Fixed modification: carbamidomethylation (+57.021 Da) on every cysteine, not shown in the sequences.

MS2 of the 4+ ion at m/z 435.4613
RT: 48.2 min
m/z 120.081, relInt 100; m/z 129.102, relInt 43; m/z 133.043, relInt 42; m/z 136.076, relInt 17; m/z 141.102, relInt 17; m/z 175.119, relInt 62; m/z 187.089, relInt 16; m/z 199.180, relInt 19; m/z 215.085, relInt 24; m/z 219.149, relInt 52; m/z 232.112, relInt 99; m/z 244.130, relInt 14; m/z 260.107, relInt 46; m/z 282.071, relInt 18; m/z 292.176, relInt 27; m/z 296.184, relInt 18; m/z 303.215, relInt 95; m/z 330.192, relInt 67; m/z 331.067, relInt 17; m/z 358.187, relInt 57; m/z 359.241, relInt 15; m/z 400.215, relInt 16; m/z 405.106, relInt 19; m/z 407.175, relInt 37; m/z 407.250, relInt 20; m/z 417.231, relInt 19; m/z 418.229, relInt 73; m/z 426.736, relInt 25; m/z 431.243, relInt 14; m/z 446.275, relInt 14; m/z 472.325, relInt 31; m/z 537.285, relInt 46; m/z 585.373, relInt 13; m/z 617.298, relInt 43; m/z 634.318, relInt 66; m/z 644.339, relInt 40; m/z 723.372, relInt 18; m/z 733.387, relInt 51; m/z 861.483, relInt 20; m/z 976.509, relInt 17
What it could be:
1. CVFVCPDKVSEDKR	99%
Modified residues: only the fixed ones; Precursor mass error: -1.0 ppm; Explained intensity: 56%; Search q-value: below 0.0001; Species: Mycobacterium tuberculosis; Observed mass: 1737.816 Da; Order not shown by the fragments: C1-V2, S10-D12
Peaks accounted for: 120.081 (Imm-F); 133.043 (a1); 175.119 (y1); 232.112 (a2); 244.130 (DK internal); 260.107 (b2); 303.215 (y2); 358.187 (y6-H2O^2+); 407.175 (b3); 431.243 (y7^2+); 537.285 (y9^2+); 617.298 (y10^2+); 634.318 (y5); 733.387 (y6); 861.483 (y7); 976.509 (y8)

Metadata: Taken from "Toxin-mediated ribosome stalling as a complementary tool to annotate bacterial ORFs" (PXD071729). Material from Mycobacterium tuberculosis H37Rv was analysed. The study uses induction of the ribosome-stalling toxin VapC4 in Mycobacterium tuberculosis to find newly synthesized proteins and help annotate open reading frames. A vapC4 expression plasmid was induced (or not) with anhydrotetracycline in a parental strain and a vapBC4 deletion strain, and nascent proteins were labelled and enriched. Enzymatic digestion was performed using trypsin. Note that the instrument was Orbitrap Eclipse.